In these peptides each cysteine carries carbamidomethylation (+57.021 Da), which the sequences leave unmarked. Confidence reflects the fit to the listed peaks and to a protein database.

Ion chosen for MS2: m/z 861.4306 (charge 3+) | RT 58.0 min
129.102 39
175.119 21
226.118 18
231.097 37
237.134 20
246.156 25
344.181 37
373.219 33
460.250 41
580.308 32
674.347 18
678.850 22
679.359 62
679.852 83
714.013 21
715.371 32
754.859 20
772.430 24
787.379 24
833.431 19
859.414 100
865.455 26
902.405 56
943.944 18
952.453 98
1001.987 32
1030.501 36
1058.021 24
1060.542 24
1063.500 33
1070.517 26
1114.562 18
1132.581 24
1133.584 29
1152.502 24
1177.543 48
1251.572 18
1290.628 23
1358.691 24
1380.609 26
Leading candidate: TEIVHVWPGTDGFLKDNNNAAQR
Reliability: firm
Modified residues: none
Formula: C113H172N34O36
Intensity explained: 44%
Bond coverage: 11 of 22
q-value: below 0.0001
Neutral mass: 2581.270 Da
Peak identities:
mz,ion
175.119,y1
787.379,y7
902.405,y8
1030.501,y9
674.347,y12 2+
859.414,y16 2+
952.453,y17 2+
1001.987,y18 2+
1070.517,y19 2+
231.097,b2
344.181,b3
580.308,b5
865.455,b7
943.944,y17-NH3 2+
237.134,internal-VH

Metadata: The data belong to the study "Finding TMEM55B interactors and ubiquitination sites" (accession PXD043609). Sample source (organism): Homo sapiens. The study asks how the lysosomal protein TMEM55B coordinates cellular responses to oxidative stress. GFP-tagged TMEM55B (wild type or the PPXY-motif mutant P66A) was immunoprecipitated from U2OS cells treated with or without sodium arsenite, and the interactors and ubiquitination sites of TMEM55B were identified by mass spectrometry. Peptides were generated by digestion with trypsin. Recorded with HCD fragmentation (instrument: Orbitrap Fusion Lumos).